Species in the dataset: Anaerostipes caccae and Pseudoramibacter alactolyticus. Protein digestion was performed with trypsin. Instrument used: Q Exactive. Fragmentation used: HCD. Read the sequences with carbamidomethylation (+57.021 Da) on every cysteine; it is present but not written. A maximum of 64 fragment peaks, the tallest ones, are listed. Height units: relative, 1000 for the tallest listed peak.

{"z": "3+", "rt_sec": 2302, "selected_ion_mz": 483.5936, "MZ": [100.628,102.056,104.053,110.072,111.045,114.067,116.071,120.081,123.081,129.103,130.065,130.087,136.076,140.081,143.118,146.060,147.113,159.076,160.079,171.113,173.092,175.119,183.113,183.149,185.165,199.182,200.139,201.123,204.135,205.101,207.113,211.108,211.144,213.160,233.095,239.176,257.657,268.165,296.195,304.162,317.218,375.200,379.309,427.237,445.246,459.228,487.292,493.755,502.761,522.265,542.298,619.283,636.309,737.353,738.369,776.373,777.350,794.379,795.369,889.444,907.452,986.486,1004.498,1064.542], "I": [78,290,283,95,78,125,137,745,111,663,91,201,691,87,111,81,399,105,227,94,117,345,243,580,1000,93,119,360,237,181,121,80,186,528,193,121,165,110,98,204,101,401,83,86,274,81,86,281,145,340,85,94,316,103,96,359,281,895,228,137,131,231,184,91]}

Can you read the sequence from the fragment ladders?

The 3+ precursor at m/z 483.5936 corresponds to a neutral mass of 1447.759 Da.

Here is the y series, read from the C-terminus and starting from water plus a proton (19.018):
y1 175.119: +156.101 = R
y2 304.162: +129.043 = E
y3 375.200: +71.038 = A
y4 522.265: +147.065 = F
y5 636.309: +114.044 = N
y6 737.353: +101.044 = T
y7 794.379: +57.026 = G
y8 907.452: +113.073 = L/I
y9 1004.498: +97.046 = P
Subtract the last y ion from the whole peptide (MH+): 444.27 = a gap (residues unknown)

b series, N-terminal end first, starting from the mass of a proton (1.007):
b2 213.160: +212.153 = a gap that could be L/I + V
b4 445.246: +232.086 = a gap that could be M + T
b5 542.298: +97.052 = P

Sequence with mass gaps: [212.153 Da][232.086 Da]PLGTNFAER. L is written for L/I.

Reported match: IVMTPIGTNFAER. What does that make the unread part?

Gap 212.153 -> IV (212.152)
Gap 232.086 -> MT (232.088)
Total: 1447.749 Da calculated, 1447.759 Da from the precursor.

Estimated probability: 0.99
Peak labels: 175.12 y1, 304.16 y2, 375.20 y3, 522.27 y4, 636.31 y5, 737.35 y6, 794.38 y7, 907.45 y8, 1004.50 y9, 502.76 y9^2, 213.16 b2, 445.25 b4, 542.30 b5, 619.28 y5-17, 776.37 y7-18, 777.35 y7-17, 889.44 y8-18, 493.76 y9-18^2, 427.24 b4-18, 185.17 a2, 143.12 int(IG-28), 159.08 int(GT), 171.11 int(IG), 183.15 int(PI-28), 205.10 int(MT-28), 211.14 int(PI), 233.10 int(MT), 268.17 int(PIG), 102.06 immonium E, 104.05 immonium M, 120.08 immonium F